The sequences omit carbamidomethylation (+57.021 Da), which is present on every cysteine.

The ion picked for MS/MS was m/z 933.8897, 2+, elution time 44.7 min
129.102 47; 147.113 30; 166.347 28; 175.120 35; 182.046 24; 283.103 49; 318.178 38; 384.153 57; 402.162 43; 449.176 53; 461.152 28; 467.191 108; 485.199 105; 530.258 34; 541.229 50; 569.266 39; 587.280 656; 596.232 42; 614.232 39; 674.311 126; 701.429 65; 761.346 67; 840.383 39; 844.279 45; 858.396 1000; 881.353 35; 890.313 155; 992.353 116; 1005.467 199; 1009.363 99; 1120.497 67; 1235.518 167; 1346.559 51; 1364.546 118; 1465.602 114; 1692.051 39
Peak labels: 129.102 y1-H2O; 147.113 y1; 283.103 b3-H2O; 318.178 y3; 384.153 b4-H2O; 402.162 b4; 461.152 internal TEDD; 485.199 b5-H2O; 541.229 internal PSSPGN(+0.98); 587.280 y6; 674.311 y7; 761.346 y8; 840.383 y9-H2O; 858.396 y9; 992.353 b9-NH3; 1005.467 y10; 1009.363 b9; 1120.497 y11; 1235.518 y12; 1346.559 y13-H2O; 1364.546 y13; 1465.602 y14
Best match: EGNTTEDDFPSSPGN(+0.98)GNK
Certainty: 98%
Elemental formula: C75H111N21O35
Calculated monoisotopic mass: 1865.7551 Da
From protein: Pre-mRNA-splicing regulator WTAP (WTAP, Q15007)
Position in protein: 295-312
Protein's organism: Homo sapiens

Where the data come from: The sample derives from Homo sapiens. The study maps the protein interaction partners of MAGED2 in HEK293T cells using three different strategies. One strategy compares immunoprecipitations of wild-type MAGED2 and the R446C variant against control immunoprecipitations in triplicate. Experimental condition: strain: HEK293T; material: cells. Proteolysis: trypsin. Which fragmentation method? HCD.